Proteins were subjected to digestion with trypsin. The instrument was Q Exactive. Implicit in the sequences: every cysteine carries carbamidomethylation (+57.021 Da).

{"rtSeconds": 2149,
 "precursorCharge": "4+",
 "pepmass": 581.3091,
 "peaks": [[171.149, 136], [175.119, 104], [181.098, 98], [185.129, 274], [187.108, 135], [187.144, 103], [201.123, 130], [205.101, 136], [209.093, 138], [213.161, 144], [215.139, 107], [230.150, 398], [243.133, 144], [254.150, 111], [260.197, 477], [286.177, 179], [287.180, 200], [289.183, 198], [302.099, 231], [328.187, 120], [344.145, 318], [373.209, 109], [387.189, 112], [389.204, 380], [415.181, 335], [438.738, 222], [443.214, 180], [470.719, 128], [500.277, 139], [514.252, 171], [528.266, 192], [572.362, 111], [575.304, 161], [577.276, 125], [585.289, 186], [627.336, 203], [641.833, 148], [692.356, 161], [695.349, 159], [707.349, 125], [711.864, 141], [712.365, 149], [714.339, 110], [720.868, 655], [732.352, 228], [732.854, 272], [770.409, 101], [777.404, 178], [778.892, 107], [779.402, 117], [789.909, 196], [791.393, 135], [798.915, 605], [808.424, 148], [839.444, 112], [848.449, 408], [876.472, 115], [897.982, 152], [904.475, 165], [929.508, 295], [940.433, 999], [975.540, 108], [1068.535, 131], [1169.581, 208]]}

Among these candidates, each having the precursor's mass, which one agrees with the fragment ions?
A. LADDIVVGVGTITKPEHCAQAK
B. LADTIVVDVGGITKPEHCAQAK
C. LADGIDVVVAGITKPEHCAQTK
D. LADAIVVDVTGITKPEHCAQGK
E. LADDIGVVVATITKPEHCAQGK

Choose A, LADDIVVGVGTITKPEHCAQAK. b and y ion matches: 18 for A, 9 for B, 5 for C, 2 for D and 7 for E.

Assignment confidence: 0.99
Assignments: {"y8": 940.433, "y13++": 720.868, "y15++": 798.915, "y16++": 848.449, "internal TK": 230.150, "b4": 415.181, "internal DDI": 344.145, "b2": 185.129, "internal ADD": 302.099, "y10": 1169.581, "b6": 627.336, "y15-H2O++": 789.909, "b5": 528.266, "y10++": 585.289, "internal DDIV": 443.214, "y12++": 692.356, "y17++": 897.982, "y13-H2O++ isotope": 712.365, "y11++": 641.833, "internal IV": 213.161, "y13-H2O++": 711.864, "y9": 1068.535, "y2-NH3": 201.123, "y8++": 470.719, "y5": 577.276, "internal DIV": 328.187, "a4": 387.189, "y16-H2O++": 839.444, "y6": 714.339, "internal GTIT": 373.209, "internal TI": 215.139, "internal TI-CO": 187.144, "y14++": 770.409}